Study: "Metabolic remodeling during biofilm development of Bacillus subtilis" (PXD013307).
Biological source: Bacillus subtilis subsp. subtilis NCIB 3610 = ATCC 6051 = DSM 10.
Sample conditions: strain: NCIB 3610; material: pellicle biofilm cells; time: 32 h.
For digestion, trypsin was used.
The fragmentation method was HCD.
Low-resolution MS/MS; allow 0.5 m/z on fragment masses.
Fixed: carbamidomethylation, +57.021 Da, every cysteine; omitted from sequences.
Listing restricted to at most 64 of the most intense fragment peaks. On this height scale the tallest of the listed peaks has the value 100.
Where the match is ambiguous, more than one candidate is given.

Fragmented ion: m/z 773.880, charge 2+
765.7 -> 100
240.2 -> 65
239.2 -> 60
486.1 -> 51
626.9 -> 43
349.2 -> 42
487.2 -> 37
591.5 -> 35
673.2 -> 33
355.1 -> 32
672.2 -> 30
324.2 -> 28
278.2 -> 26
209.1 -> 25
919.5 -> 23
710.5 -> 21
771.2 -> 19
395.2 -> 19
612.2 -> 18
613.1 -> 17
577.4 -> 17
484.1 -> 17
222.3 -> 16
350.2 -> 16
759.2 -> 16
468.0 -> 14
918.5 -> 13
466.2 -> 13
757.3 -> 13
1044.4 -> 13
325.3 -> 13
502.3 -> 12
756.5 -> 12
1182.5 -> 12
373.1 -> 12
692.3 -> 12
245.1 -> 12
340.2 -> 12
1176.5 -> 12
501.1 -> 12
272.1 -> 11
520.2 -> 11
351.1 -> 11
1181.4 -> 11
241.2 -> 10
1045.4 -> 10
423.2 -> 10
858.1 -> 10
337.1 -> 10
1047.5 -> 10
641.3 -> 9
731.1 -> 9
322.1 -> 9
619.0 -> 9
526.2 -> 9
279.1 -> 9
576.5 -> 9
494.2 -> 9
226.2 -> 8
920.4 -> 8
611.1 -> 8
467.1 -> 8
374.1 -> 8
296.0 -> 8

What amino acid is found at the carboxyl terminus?
That is lysine (K).

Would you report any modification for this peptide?
No, none to report.

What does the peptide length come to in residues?
12 residues.

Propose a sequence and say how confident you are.
QKDEQFVWHAMK
Certainty: very high, 99%

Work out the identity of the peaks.
765.7 parent-NH3++; 239.2 b2-H2O+; 486.1 y4+; 349.2 y3+; 355.1 b3-NH3+; 672.2 y5+; 278.2 y2+; 771.2 y6+; 612.2 b5-NH3+; 484.1 b4-NH3+; 759.2 b6-NH3+; 918.5 y7+; 1044.4 b8-NH3+; 501.1 b4+; 1181.4 b9-NH3+; 1045.4 b8-NH3+ M+1; 611.1 b5-H2O+

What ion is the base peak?
The annotation at m/z 765.7 is parent-NH3++, which stands for the whole peptide after loss of ammonia.

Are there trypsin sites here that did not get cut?
Number missed: 1, directly after K2.